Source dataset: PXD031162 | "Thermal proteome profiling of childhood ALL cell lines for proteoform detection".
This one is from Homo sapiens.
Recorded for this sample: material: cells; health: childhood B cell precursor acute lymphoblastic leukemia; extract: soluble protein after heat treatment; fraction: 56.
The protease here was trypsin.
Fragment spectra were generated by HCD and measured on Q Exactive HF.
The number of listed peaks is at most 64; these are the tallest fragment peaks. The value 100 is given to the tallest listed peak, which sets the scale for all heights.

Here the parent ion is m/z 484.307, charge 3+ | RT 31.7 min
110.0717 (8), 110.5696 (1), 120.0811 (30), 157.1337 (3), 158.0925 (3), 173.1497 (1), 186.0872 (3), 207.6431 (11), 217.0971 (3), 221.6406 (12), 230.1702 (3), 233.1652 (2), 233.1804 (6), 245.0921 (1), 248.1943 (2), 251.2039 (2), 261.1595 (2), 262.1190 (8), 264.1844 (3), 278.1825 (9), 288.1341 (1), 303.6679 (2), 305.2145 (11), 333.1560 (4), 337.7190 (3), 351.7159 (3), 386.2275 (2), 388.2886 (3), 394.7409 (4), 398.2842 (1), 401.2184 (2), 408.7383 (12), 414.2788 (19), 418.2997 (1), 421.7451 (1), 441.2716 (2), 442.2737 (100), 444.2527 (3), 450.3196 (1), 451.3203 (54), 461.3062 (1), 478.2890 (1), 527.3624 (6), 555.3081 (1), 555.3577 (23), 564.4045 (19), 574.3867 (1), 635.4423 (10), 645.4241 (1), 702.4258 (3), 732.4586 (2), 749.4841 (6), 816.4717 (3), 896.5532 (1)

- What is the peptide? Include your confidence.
  [TMTpro]-HIFNAIK[TMTpro] (confidence 99%)

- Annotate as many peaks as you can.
  imm. H (110.07) | imm. F (120.08) | int NA-CO (158.09) | int NA (186.09) | b1++ (221.64) | int IF-CO (233.17) | int IF (261.16) | int FN (262.12) | b2++ (278.18) | cleaved tag (305.21) | int FNA (333.16) | b3++ (351.72) | b4++ (408.74) | a1 (414.28) | b1 (442.27) | b5++ (444.25) | y1 (451.32) | a2 (527.36) | b2 (555.36) | y2 (564.40) | y3 (635.44) | b3 (702.43) | y4-NH3 (732.46) | y4 (749.48) | b4 (816.47) | y5 (896.55)

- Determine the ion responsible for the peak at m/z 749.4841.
  Identity of m/z 749.4841: y4 - the last 4 residues (NAIK), charge 1+.

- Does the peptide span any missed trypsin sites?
  Missed sites: 0.

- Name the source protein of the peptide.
  Rab5 GDP/GTP exchange factor (RABGEF1, Q9UJ41), residues 297 to 303.